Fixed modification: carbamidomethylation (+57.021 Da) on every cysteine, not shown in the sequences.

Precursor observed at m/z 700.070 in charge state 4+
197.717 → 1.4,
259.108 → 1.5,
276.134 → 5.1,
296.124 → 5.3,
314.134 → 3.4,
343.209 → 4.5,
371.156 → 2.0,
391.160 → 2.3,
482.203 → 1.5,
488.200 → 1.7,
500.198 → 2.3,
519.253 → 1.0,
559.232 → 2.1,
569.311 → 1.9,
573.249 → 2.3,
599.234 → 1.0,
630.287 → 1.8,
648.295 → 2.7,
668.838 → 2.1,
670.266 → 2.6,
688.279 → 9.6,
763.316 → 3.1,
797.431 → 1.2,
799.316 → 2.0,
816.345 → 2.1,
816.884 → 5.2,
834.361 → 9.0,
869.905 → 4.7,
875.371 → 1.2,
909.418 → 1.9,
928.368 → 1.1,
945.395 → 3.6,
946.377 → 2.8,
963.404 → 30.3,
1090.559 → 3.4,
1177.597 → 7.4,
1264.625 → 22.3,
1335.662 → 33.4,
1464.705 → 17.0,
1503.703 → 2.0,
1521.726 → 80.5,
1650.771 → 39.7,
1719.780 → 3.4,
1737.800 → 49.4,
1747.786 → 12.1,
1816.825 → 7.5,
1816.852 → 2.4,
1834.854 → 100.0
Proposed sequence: FQDKEDAEPSEGEASSFEEVSRPAR - 99%
Mods: none | Theoretical neutral mass: 2796.2475 Da | Backbone bonds with an ion: 16 of 24 | From protein: Coronin (SMACR_02227, A0A8S8ZN49) | Location: 471-495 | Order not fixed by the main ion series: F1-Q2, F17-R22, P23-R25
Peak assignments:
b2-NH3	259.11
b2	276.13
int(EPS-H2O)	296.12
int(EPS)	314.13
y3	343.21
int(PSEG)	371.16
b3	391.16
b8++	482.20
int(DKED)	488.20
int(PSEGE)	500.20
b4	519.25
y5-NH3	569.31
b5-H2O	630.29
b5	648.30
b6	763.32
y7-NH3	797.43
b7-H2O	816.35
y15-H2O++	816.88
b7	834.36
y17-NH3++	909.42
b8-H2O	945.40
b8-NH3	946.38
b8	963.40
y9	1090.56
y10	1177.60
y11	1264.63
y12	1335.66
y13	1464.71
y14-H2O	1503.70
y14	1521.73
y15	1650.77
y16-H2O	1719.78
y16	1737.80
y17-H2O	1816.85
y17	1834.85

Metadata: The sample was sourced from Sordaria macrospora. The sample: strain: R19027 (wild type); genotype: wild type; genome: PRJNA391581; material: mycelium; time: 7 days; medium: BMM liquid medium; method: trypsin digestion, pH 8. Digest: trypsin.